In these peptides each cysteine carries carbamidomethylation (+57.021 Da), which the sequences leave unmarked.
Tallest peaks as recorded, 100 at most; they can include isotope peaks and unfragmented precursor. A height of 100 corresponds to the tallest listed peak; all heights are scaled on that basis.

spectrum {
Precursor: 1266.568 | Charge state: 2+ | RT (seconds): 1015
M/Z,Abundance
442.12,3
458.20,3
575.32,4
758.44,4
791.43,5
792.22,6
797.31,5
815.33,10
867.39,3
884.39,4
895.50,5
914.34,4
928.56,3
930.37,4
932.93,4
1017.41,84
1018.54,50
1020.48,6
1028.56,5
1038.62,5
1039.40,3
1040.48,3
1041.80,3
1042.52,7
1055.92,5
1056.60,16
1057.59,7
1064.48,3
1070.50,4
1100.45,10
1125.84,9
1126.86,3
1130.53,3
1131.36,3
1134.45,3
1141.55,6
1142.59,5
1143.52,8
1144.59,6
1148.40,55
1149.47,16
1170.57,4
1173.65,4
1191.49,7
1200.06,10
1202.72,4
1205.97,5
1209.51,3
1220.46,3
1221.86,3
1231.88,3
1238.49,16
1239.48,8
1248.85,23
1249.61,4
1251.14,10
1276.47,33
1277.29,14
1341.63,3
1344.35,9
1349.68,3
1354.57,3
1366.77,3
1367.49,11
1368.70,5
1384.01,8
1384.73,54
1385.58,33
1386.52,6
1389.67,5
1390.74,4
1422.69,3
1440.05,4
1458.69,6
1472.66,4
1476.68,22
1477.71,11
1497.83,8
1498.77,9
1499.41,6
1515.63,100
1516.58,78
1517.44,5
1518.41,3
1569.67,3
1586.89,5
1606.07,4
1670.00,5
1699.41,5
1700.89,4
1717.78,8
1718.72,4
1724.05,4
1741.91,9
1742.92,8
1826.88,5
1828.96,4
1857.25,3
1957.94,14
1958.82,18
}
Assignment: EVDPSTGELQSLQMPESEGPSSLD
Assignment confidence: 0.90
Close rivals: none
Calculated mass: 2531.1221 Da | Bond coverage: 9 of 23 | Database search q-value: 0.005 | Species: Homo sapiens | Residues the ladder does not order: E1-E8, P15-E16, S17-E18, G19-D24
Annotated peaks: 575.32 is y6; 791.43 is y8; 1017.41 is y10; 1148.40 is y11; 1276.47 is y12; 1389.67 is y13; 1476.68 is y14; 1717.78 is y16; 815.33 is b8; 928.56 is b9; 1056.60 is b10; 1143.52 is b11; 1384.73 is b13; 1515.63 is b14; 1741.91 is b16; 1957.94 is b18; 1130.53 is y11-H2O; 1458.69 is y14-H2O; 797.31 is b8-H2O; 1038.62 is b10-H2O; 1238.49 is b12-H2O; 1366.77 is b13-H2O; 1367.49 is b13-NH3; 1497.83 is b14-H2O; 1498.77 is b14-NH3; 1028.56 is a10; 1018.54 is y10 M+1; 1057.59 is b10 M+1; 1144.59 is b11 M+1; 1149.47 is y11 M+1; 1277.29 is y12 M+1; 1385.58 is b13 M+1; 1390.74 is y13 M+1; 1477.71 is y14 M+1; 1516.58 is b14 M+1; 1718.72 is y16 M+1; 1742.92 is b16 M+1; 1958.82 is b18 M+1

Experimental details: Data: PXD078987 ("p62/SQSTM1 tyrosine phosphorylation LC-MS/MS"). Sample: Homo sapiens. Sample details: strain: HEK293T; material: cells; genotype: Flag-p62 with kinase-dead Lck K273R overexpression; treatment: pervanadate; time: 24 h transfection, 20 min pervanadate; extract: anti-Flag immunoprecipitate, in-gel tryptic digest. The proteins underwent trypsin digestion. Acquisition details: instrument LTQ Orbitrap Elite, fragmentation CID. Fragment masses are of low resolution, good to about 0.5 m/z.